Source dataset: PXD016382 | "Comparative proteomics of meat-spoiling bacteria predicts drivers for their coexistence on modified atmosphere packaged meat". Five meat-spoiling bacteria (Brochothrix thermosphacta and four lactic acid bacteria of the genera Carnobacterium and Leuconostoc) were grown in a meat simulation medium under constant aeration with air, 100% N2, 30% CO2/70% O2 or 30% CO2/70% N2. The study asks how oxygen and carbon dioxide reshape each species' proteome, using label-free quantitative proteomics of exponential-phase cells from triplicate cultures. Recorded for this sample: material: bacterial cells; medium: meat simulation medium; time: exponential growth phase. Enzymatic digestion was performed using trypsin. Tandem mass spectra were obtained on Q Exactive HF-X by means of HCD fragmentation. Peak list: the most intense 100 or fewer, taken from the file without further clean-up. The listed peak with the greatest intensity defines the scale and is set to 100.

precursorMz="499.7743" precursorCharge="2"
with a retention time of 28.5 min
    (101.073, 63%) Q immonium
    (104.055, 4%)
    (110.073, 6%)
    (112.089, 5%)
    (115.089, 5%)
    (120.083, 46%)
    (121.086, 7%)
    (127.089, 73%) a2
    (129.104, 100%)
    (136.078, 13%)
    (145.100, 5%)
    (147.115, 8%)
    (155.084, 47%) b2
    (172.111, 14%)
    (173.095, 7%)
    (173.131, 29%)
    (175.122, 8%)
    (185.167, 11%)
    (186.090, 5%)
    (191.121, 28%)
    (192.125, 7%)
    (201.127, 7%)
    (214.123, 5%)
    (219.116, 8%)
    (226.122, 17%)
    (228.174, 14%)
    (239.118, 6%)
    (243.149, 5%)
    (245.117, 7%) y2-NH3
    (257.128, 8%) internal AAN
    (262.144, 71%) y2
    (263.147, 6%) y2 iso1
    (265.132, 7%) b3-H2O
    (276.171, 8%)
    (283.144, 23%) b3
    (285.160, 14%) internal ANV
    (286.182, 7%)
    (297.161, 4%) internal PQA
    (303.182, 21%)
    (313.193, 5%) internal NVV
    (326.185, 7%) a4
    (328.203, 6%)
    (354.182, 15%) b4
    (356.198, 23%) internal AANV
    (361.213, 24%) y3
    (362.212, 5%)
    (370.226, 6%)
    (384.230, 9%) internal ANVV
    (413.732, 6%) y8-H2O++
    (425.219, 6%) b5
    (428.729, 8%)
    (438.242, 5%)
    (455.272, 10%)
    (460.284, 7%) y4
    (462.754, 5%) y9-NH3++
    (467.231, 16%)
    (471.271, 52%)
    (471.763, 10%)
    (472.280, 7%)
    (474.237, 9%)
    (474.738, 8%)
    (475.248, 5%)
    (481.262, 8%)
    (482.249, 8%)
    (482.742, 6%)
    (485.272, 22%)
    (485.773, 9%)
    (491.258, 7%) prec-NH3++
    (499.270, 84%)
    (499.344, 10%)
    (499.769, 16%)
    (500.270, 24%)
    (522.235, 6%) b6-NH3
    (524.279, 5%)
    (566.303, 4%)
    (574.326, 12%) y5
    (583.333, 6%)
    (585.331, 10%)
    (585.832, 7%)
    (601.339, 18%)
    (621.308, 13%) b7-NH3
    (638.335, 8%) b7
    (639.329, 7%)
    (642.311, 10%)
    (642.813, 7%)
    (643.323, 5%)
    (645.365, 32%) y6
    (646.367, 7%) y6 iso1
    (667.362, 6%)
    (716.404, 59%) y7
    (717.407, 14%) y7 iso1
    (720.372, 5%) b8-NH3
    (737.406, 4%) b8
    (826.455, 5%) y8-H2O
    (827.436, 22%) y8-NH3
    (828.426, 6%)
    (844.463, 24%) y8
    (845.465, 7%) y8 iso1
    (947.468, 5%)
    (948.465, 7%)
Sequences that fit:
1. GPQAANVVKD, 0.99
PTMs: none; Molecular formula: C42H71N13O15; Monoisotopic mass: 997.5193 Da; Precursor mass error: +14.8 ppm; Explained intensity: 44%; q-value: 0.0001; Organism: Brochothrix thermosphacta